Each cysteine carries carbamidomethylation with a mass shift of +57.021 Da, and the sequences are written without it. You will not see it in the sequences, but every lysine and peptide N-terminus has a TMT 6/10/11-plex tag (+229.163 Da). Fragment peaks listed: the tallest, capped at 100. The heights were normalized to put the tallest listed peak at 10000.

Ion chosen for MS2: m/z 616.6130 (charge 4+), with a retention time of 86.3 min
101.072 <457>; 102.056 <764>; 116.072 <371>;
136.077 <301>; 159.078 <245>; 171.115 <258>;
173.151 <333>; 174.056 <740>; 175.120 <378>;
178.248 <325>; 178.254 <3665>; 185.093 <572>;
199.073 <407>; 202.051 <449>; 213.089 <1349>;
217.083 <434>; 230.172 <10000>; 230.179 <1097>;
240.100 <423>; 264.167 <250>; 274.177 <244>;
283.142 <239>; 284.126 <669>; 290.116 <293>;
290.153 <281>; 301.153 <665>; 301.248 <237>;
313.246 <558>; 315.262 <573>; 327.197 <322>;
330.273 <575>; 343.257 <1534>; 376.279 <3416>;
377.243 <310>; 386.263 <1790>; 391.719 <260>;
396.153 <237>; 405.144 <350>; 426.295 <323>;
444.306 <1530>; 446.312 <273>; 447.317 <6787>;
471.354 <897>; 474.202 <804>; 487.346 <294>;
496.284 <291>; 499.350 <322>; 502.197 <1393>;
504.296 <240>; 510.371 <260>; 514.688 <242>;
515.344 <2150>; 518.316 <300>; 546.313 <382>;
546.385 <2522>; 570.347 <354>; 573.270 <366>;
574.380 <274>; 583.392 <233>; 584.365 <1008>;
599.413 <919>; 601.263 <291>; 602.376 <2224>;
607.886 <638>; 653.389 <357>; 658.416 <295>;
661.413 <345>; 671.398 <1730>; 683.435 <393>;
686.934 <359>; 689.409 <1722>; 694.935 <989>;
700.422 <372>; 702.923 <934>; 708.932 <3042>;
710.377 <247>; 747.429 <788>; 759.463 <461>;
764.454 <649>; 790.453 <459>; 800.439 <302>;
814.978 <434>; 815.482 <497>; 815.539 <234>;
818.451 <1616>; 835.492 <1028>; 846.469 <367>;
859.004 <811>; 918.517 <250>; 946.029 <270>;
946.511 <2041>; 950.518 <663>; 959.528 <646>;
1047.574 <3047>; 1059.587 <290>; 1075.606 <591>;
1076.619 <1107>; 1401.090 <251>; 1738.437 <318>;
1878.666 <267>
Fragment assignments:
mz,ion
376.279,y1 +K
447.317,y2 +A
546.385,y3 +V
764.454,y4 +W[Dioxidation]
835.492,y5 +A
950.518,y6 +D
1047.574,y7 +P
702.923,y8²⁺ +K
759.463,y9²⁺ +L
343.257,b1 +I
444.306,b2 +T
515.344,b3 +A
602.376,b4 +S
689.409,b5 +S
818.451,b6 +E
946.511,b7 +Q
1059.587,b8 +L
708.932,b9²⁺ +K
814.978,b11²⁺ +PD
959.528,b13²⁺ +AW[Dioxidation]
747.429,y4-NH3
426.295,b2-H2O
584.365,b4-H2O
671.398,b5-H2O
800.439,b6-H2O
700.422,b9-NH3²⁺
315.262,a1
487.346,a3
574.380,a4
661.413,a5
790.453,a6
918.517,a7
159.078,internal AS
171.115,internal VA
185.093,internal PD-CO
199.073,internal SE-H2O
213.089,internal PD
217.083,internal SE
284.126,internal PDA
290.116,internal AW[Dioxidation]
405.144,internal DAW[Dioxidation]
471.354,internal LK
502.197,internal PDAW[Dioxidation]
570.347,internal KPD
599.413,internal QLK
601.263,internal PDAW[Dioxidation]V
683.435,internal LKPD
101.072,Q immonium
102.056,E immonium
230.172,whole tag
815.482,b11²⁺ iso1
Best hit: ITASSEQLKPDAW[Dioxidation]VAK
Probability: 90%
Modified residues: dioxidation on W13 | Precursor error: +9.7 ppm | Matched intensity: 72% | Bond coverage: 15 of 15 | Stretches of unproven order: none

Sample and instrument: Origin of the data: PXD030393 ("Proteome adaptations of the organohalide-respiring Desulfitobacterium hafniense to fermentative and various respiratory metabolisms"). Sample organism: Desulfitobacterium hafniense DCB-2. Recorded for this sample: strain: DCB-2; material: cells; extract: OFF-Gel peptide fraction; fraction: 06. enzyme=trypsin. The spectra come from Orbitrap Fusion Lumos, and fragmentation was by HCD.